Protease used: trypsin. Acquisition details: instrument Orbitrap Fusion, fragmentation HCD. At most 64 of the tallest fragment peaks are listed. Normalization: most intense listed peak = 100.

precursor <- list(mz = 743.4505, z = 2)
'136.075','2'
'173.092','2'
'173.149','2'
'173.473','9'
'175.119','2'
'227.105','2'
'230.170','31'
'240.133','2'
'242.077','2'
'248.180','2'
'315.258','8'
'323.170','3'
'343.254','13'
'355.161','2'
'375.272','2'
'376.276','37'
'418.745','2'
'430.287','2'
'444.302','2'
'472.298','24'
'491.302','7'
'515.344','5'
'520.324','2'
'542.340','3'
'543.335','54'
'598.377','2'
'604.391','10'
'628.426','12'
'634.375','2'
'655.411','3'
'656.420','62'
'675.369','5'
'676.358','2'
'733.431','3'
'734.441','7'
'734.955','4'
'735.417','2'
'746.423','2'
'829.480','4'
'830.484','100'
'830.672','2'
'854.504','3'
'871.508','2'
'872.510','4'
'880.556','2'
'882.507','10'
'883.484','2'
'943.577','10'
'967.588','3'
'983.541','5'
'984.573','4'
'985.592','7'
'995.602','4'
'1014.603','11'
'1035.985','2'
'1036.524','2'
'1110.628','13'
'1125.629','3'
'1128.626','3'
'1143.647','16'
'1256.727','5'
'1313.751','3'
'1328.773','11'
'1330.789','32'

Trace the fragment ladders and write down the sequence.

The precursor, m/z 743.4505 with charge state 2+, has neutral mass 1484.886 Da.

y series (read from the C-terminus; start 19.018, water plus a proton):
y1 376.276: +357.258 = K(+229.16)
y2 491.302: +115.026 = D
y3 604.391: +113.089 = L/I
y4 733.431: +129.040 = possibly E
y5 830.484: +97.053 = P
y6 943.577: +113.093 = L/I
y7 1014.603: +71.026 = A
y8 1143.647: +129.044 = E
Between the last y ion and the whole peptide (MH+): 342.25 = L/I with the terminal +229.16

The b ladder begins at 1.007 (a proton) and is read from the N-terminus:
b1 343.254: +342.247 = L/I with the terminal +229.16
b2 472.298: +129.044 = E
b3 543.335: +71.037 = A
b4 656.420: +113.085 = L/I
b6 882.507: +226.087 = a gap that may be E + P (this step gives no order)
b7 995.602: +113.095 = L/I
b8 1110.628: +115.026 = D
What remains between the final b ion and the whole peptide (MH+, less water)? 357.26 = K(+229.16)

What the steps support is (+229.16)-LEALP[129.040 Da]LDK(+229.16); they leave the rest open. L stands for leucine or isoleucine, which have the same mass.

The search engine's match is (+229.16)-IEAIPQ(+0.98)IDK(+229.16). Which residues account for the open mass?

Gap 129.040 -> Q(+0.98) (129.043)
Total: 1484.886 Da calculated, 1484.886 Da from the precursor.

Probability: 99%
Peak assignments:
ion	m/z
int. PQ(+0.98)	227.11
intact tag	230.17
a1	315.26
b1	343.25
y1	376.28
a2	444.30
b2	472.30
y2	491.30
a3	515.34
b3	543.34
y3	604.39
a4	628.43
b4	656.42
y4	733.43
parent-18(2+)	734.44
y5	830.48
b6	882.51
y6	943.58
b7	995.60
y7	1014.60
b8	1110.63
y8-18	1125.63
y8	1143.65